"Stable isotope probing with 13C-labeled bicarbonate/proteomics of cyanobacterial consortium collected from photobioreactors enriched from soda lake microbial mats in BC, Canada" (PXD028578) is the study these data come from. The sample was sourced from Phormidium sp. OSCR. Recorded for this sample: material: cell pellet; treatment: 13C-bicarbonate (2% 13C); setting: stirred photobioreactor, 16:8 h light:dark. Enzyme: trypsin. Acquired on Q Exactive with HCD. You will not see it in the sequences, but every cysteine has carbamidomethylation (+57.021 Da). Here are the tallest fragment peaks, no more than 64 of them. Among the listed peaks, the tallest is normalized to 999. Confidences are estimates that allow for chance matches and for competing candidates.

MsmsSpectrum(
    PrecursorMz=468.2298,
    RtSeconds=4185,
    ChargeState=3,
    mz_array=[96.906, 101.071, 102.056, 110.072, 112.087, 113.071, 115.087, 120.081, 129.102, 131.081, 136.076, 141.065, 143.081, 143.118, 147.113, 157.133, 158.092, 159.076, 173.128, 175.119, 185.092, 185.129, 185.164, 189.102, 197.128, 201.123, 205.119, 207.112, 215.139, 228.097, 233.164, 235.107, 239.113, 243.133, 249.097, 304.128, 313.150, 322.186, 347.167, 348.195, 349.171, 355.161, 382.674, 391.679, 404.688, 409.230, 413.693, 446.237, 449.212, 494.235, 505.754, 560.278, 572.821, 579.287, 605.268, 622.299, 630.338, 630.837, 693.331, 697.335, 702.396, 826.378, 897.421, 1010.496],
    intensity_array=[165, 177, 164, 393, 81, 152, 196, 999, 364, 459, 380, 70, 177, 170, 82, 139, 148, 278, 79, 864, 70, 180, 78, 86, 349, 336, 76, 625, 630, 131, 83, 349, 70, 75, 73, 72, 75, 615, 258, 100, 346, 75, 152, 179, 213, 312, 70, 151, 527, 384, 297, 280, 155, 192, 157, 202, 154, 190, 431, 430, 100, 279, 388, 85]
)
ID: ASSFLAEHNVGDR - confident, 99%
Modifications: none | Chemical formula: C59H91N19O21 | Monoisotopic mass: 1401.6637 Da | Precursor error: +2.8 ppm | Bond coverage: 10 of 12 | Neutral mass: 1401.668 Da
Assigned peaks: y1 = 175.119; y3 = 347.167; y4 = 446.237; y5 = 560.278; y6 = 697.335; y6^2+ = 349.171; y7 = 826.378; y7^2+ = 413.693; y8 = 897.421; y8^2+ = 449.212; y9 = 1010.496; y9^2+ = 505.754; y10^2+ = 579.287; b2 = 159.076; y1-NH3 = 158.092; y7-H2O^2+ = 404.688; b2-H2O = 141.065; b3-H2O = 228.097; a2 = 131.081; int. LA-CO = 157.133; int. LA = 185.129; int. SF-CO = 207.112; int. SF = 235.107; imm(E) = 102.056; imm(H) = 110.072; imm(R-NH3) = 112.087; imm(F) = 120.081